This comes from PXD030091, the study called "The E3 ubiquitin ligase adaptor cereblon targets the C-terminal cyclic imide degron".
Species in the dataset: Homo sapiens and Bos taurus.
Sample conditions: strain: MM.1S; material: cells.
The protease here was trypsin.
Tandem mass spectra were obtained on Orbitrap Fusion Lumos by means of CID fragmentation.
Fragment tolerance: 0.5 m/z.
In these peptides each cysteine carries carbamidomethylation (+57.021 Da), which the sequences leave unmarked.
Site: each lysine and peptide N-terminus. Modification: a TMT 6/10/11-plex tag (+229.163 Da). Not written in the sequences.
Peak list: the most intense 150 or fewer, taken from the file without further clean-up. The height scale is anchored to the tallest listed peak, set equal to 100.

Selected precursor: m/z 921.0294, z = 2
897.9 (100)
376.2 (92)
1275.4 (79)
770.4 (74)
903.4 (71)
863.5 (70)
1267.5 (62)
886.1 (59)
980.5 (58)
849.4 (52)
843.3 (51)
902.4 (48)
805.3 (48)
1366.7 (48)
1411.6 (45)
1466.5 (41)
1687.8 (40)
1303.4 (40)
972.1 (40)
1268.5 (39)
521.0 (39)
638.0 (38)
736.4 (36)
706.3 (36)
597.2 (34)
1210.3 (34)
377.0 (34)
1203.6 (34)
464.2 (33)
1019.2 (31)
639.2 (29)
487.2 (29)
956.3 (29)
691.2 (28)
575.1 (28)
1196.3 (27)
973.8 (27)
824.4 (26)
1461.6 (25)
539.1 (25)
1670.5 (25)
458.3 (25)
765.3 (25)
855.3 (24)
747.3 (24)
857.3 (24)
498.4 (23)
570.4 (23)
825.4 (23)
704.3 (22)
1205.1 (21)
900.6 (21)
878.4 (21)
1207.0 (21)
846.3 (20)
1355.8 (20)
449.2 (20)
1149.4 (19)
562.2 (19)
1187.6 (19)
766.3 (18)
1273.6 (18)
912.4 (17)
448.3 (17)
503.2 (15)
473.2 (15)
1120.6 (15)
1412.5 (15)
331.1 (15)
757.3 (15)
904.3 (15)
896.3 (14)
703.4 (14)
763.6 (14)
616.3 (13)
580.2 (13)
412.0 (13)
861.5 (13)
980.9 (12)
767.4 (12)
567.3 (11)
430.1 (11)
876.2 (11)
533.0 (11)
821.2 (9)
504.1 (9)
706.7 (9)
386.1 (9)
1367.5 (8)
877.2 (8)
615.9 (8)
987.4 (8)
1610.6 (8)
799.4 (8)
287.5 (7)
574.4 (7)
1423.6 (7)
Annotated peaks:
- 376.2: y1 +K
- 574.4: y3 +VV
- 703.4: y4 +E
- 861.5: y6 +SA
- 1203.6: y10
- 638.0: y11++ +A
- 1411.6: y12 +H
- 706.3: y12++
- 331.1: b1 +T
- 430.1: b2 +V
- 567.3: b3 +H
- 824.4: b6 +AGE
- 980.5: b8 +VG
- 1267.5: b11 +SAE
- 1366.7: b12 +V
- 458.3: y2-NH3
- 377.0: y1 isotope
- 1268.5: b11 isotope
- 1367.5: b12 isotope
- 1412.5: y12 isotope
Candidate: TVHAGEVGSAEVVK (confident)
Chemical formula: C75[13C]8H139N19[15N]2O25
Error: -1.0 ppm
Intensity explained: 24%
Backbone bonds with an ion: 10 of 13
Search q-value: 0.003
Taxon: Homo sapiens
Observed mass: 1840.044 Da